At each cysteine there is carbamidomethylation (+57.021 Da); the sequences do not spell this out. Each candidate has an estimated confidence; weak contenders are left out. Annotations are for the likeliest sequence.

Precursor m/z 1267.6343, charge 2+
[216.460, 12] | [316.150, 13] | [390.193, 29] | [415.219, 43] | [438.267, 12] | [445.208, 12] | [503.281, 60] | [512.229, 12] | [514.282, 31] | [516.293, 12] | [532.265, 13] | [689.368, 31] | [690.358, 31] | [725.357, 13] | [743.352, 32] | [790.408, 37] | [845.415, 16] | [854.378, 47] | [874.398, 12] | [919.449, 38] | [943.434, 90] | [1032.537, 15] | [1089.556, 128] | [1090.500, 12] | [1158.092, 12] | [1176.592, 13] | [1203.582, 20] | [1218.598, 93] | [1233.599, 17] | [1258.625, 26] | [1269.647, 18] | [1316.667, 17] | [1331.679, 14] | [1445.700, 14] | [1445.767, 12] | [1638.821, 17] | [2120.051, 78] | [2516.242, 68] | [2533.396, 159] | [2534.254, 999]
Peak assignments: y3 = 390.193 | y4 = 503.281 | y5 = 689.368 | y6 = 790.408 | y7 = 919.449 | y8 = 1032.537 | y9 = 1089.556 | y10 = 1218.598 | y11 = 1331.679 | y18 = 2120.051 | b3 = 316.150 | b4 = 415.219 | b5 = 514.282 | b7 = 743.352 | b9 = 943.434 | b10 = 1090.500 | b11 = 1203.582 | b12 = 1316.667 | b13 = 1445.700 | y20-NH3^2+ = 1158.092 | b8-H2O = 854.378 | precursor-H2O^2+ = 1258.625 | precursor = 2534.254
Best hit: SDLVVNDEAFLLEGLETWIQDK
Assignment confidence: very high
Alternatives: none close
Molecular formula: C114H176N26O39; Monoisotopic mass: 2533.2588 Da; Precursor mass error: -1.9 ppm; Matched intensity: 81%; Bonds covered: 15 of 21; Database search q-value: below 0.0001; From protein: Galectin-3-binding protein A-like (LOC109109045, A0A9Q9W6G4); Protein positions: 322-343; Stretches of unproven order: S1-L3, N6-D7, E8-A9, Q20-K22

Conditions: The proteins were cleaved with trypsin. MS/MS acquired on timsTOF Pro.